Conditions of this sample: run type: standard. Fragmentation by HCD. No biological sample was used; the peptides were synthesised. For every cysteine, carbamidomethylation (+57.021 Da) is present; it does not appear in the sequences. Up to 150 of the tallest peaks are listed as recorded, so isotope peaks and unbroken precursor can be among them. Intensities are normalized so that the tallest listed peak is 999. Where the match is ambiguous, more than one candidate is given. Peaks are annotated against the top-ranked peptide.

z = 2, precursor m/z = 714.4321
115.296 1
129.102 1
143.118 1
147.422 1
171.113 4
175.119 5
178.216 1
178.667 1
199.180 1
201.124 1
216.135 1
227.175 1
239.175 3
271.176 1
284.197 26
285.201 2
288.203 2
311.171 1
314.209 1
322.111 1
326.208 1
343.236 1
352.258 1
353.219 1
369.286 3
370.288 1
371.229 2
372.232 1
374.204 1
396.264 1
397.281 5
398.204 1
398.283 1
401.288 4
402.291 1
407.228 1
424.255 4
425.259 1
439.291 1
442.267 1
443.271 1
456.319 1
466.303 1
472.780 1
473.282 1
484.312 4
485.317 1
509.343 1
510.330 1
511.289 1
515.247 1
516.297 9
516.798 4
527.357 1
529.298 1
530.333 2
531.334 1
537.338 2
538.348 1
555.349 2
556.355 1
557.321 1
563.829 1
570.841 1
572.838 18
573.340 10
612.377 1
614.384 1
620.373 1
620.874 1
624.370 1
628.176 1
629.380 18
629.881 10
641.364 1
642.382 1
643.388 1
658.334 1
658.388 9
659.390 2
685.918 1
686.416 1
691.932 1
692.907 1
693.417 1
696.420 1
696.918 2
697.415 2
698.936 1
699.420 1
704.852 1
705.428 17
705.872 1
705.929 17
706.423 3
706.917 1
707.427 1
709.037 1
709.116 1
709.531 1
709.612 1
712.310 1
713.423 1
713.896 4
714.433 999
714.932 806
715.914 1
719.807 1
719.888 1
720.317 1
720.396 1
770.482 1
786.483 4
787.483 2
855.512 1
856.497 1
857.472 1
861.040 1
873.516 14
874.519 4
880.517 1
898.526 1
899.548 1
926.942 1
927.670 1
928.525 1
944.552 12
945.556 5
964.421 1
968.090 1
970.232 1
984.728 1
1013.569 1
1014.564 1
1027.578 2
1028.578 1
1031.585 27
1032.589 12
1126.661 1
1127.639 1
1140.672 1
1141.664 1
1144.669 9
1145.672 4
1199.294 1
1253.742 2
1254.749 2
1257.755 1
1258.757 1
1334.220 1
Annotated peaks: y1 at 175.119; y2 at 288.203; y3 at 401.288; y4 at 530.333; y5 at 658.388; y6 at 786.483; y7 at 873.516; y8 at 944.552; y8++ at 472.780; y9 at 1031.585; y9++ at 516.297; y10 at 1144.669; y10++ at 572.838; y11 at 1257.755; y11++ at 629.380; y12++ at 685.918; b2 at 171.113; b3 at 284.197; b4 at 397.281; b5 at 484.312; b6 at 555.349; b7 at 642.382; b8 at 770.482; b10 at 1027.578; b11 at 1140.672; b11++ at 570.841; b12 at 1253.742; y2-NH3 at 271.176; y5-NH3 at 641.364; y7-H2O at 855.512; y7-NH3 at 856.497; y9-H2O at 1013.569; y10-H2O at 1126.661; y10-NH3 at 1127.639; y10-H2O++ at 563.829; y11-H2O++ at 620.373; b5-H2O at 466.303; b6-H2O at 537.338; b7-H2O at 624.370; b9-H2O at 880.517; a2 at 143.118; a4 at 369.286; a5 at 456.319; a6 at 527.357; a7 at 614.384; p-H2O++ at 705.428; p++ at 714.433; internal LL-CO at 199.180; internal LS at 201.124; internal SK at 216.135; internal LL at 227.175; internal LLS at 314.209; internal SASK at 374.204; b3 isotope at 285.201; a4 isotope at 370.288; b4 isotope at 398.283; y3 isotope at 402.291; y8++ isotope at 473.282; b5 isotope at 485.317; y9++ isotope at 516.798; y4 isotope at 531.334; b6 isotope at 556.355; y10++ isotope at 573.340; y11-H2O++ isotope at 620.874; y11++ isotope at 629.881; b7 isotope at 643.388; y5 isotope at 659.390; y12++ isotope at 686.416; p-H2O++ isotope at 705.929; p++ isotope at 714.932; y6 isotope at 787.483; y7 isotope at 874.519; y8 isotope at 945.556; y9-H2O isotope at 1014.564; b10 isotope at 1028.578; y9 isotope at 1032.589; y10 isotope at 1145.672; b12 isotope at 1254.749; y11 isotope at 1258.757
Candidate: GLLLSASKQELLR (confident)
PTMs: none; Theoretical neutral mass: 1426.8508 Da; Precursor mass error: -0.8 ppm; Precursor neutral mass: 1426.850 Da; Order not shown by the fragments: none